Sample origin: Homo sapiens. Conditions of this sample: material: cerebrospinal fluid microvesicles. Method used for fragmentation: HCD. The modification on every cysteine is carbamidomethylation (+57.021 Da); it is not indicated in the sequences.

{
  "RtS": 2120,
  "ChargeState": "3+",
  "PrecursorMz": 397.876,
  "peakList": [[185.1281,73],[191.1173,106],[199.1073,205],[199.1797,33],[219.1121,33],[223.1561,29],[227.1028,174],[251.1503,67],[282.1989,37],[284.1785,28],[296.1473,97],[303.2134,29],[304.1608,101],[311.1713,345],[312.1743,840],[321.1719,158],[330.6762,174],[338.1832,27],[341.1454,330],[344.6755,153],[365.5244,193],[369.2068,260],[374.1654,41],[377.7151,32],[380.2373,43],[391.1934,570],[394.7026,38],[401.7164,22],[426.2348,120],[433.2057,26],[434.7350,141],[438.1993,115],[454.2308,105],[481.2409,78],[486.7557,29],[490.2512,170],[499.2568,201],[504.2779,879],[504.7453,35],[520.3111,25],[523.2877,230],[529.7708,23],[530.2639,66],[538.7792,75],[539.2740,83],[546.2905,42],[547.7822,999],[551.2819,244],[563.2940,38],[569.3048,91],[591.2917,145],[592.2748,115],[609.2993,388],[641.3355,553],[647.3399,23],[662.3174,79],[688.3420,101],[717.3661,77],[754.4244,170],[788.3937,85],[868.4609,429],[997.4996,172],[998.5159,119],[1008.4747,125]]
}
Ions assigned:
* 304.1608 = y2 +ER
* 391.1934 = y3 +S
* 504.2779 = y4 +L
* 641.3355 = y5 +H
* 321.1719 = y5 2+
* 754.4244 = y6 +L
* 377.7151 = y6 2+
* 868.4609 = y7 +N
* 434.7350 = y7 2+
* 997.4996 = y8 +E
* 499.2568 = y8 2+
* 547.7822 = y9 2+ +P
* 365.5244 = y9 3+
* 438.1993 = b4
* 551.2819 = b5 +L
* 688.3420 = b6 +H
* 344.6755 = b6 2+
* 374.1654 = y3-NH3
* 490.2512 = y8-H2O 2+
* 538.7792 = y9-H2O 2+
* 539.2740 = y9-NH3 2+
* 523.2877 = a5
* 199.1073 = PE-CO internal
* 223.1561 = LH-CO internal
* 227.1028 = PE internal
* 251.1503 = LH internal
* 338.1832 = HLS internal
* 341.1454 = PEN internal
* 454.2308 = PENL internal
* 591.2917 = PENLH internal
Proposed peptide: PPENLHLSER
Estimated probability: 99%
Elemental formula: C51H82N16O17; Share of listed intensity explained: 65%; Backbone bonds with an ion: 8 of 9; Protein: Neural cell adhesion molecule L1-like protein (CHL1, O00533); Neutral mass: 1190.606 Da